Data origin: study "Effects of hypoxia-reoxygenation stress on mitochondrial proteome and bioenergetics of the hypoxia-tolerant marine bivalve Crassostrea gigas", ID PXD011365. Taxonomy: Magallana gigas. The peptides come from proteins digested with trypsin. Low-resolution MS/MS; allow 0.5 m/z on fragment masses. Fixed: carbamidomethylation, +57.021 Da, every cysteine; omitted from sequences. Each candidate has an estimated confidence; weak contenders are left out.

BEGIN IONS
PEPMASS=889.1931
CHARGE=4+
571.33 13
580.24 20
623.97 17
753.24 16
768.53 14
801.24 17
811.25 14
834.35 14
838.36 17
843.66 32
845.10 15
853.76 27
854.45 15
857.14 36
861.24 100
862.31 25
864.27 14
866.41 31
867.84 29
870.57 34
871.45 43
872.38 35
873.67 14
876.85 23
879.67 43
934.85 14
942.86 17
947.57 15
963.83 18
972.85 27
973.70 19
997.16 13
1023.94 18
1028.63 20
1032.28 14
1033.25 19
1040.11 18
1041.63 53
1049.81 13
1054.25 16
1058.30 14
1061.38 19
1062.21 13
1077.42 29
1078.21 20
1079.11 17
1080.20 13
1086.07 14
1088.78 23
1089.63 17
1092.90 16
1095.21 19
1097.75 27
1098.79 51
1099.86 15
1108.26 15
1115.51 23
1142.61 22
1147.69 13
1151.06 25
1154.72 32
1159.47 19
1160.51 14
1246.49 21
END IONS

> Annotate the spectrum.
b17++ at 1041.63, y21+++ at 843.66, b19++ or b10 at 1154.72, b8 at 866.41, y19++ at 1151.06, y11 at 1246.49, y10 at 1159.47, b7 at 753.24, y8 at 947.57, y10 isotope at 1160.51

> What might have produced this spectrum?
IPLNTVDLCQVLEEWRDLISPDNDAEKENK (confidence 0.99)

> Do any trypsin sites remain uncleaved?
2 missed: after R16 and K27.

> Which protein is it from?
Synaptotagmin-1 (CGI_10009111, K1QCJ0), residues 262 to 291 (not unique: other genes encoding it, 4).

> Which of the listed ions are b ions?
b7, b8 and b17.